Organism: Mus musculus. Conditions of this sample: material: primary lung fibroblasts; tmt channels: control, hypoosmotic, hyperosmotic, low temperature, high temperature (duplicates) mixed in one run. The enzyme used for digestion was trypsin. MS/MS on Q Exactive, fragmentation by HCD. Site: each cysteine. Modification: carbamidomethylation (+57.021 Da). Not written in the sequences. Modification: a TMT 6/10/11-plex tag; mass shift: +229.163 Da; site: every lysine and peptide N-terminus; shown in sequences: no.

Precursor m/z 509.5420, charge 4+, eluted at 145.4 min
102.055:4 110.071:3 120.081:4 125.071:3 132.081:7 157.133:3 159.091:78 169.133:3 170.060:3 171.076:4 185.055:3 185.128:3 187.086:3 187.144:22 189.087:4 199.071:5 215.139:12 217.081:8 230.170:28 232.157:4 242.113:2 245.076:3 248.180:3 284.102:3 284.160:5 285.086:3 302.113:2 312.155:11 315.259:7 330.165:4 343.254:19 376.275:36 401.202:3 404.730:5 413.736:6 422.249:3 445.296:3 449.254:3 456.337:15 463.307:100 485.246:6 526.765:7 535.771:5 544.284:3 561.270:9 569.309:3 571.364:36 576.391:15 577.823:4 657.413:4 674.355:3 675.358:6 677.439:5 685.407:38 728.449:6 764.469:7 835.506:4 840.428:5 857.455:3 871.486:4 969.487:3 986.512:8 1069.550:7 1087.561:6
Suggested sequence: LLDNWDTLASTLSK
How sure: high
Calculated mass: 2034.1403 Da
Matched intensity: 80%
Protein match: Apolipoprotein A-I (APOA1, P15497)
Location: 69-82
Neutral mass: 2034.139 Da
Residues whose order the peaks leave open: none
Peak identities: 157.133 (internal LA-CO); 159.091 (immonium W); 171.076 (internal ST-H2O); 185.128 (internal LA); 187.144 (internal TL-CO); 189.087 (internal ST); 199.071 (internal DT-H2O); 215.139 (internal TL); 217.081 (internal DT); 230.170 (intact tag); 232.157 (y2++); 302.113 (internal WD); 312.155 (internal DTL-H2O); 315.259 (a1); 330.165 (internal DTL); 343.254 (b1); 376.275 (y1); 401.202 (internal DTLA); 445.296 (y2-H2O); 456.337 (b2); 463.307 (y2); 571.364 (b3); 576.391 (y3); 657.413 (a4); 677.439 (y4); 685.407 (b4); 764.469 (y5); 835.506 (y6); 871.486 (b5); 969.487 (b6-NH3); 986.512 (b6); 1069.550 (b7-H2O); 1087.561 (b7)